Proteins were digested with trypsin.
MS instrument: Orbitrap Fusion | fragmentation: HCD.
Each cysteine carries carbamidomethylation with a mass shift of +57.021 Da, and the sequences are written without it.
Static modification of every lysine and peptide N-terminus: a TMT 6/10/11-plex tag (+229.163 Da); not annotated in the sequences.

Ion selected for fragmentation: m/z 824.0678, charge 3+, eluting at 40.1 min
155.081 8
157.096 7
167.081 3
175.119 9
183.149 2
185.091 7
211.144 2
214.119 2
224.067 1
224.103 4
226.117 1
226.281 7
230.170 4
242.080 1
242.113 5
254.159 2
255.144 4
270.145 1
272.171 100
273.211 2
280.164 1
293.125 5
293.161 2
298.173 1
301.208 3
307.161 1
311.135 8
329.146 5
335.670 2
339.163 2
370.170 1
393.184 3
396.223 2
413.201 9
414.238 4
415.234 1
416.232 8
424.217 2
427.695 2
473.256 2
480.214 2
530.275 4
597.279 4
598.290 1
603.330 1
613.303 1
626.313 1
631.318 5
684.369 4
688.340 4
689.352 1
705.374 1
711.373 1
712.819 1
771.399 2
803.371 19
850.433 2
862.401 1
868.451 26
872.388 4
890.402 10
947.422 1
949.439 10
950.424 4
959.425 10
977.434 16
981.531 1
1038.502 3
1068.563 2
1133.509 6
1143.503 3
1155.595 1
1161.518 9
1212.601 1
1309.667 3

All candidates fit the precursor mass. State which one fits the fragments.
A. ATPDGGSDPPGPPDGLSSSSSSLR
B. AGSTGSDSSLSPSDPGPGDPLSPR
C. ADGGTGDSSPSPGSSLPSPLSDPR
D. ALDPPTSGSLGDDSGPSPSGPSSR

C, ADGGTGDSSPSPGSSLPSPLSDPR.

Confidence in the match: confident
Ions assigned: 175.119 (y(1)) | 272.171 (y(2)) | 684.369 (y(6)) | 771.399 (y(7)) | 868.451 (y(8)) | 981.531 (y(9)) | 1068.563 (y(10)) | 1155.595 (y(11)) | 1309.667 (y(13)) | 301.208 (b(1)) | 416.232 (b(2)) | 473.256 (b(3)) | 530.275 (b(4)) | 631.318 (b(5)) | 688.340 (b(6)) | 803.371 (b(7)) | 890.402 (b(8)) | 977.434 (b(9)) | 1161.518 (b(11)) | 254.159 (y(2)-H2O) | 255.144 (y(2)-NH3) | 370.170 (y(3)-NH3) | 850.433 (y(8)-H2O) | 872.388 (b(8)-H2O) | 959.425 (b(9)-H2O) | 1143.503 (b(11)-H2O) | 273.211 (a(1)) | 603.330 (a(5)) | 862.401 (a(8)) | 949.439 (a(9)) | 155.081 (internal PG) | 157.096 (internal SP-CO) | 167.081 (internal SP-H2O) | 183.149 (internal LP-CO) | 185.091 (internal SP) | 211.144 (internal LP) | 224.103 (internal SPG-H2O) | 242.113 (internal SPG) | 280.164 (internal SLP-H2O) | 298.173 (internal SLP) | 329.146 (internal SPGS) | 339.163 (internal PSPG) | 413.201 (internal PLSD) | 230.170 (whole tag)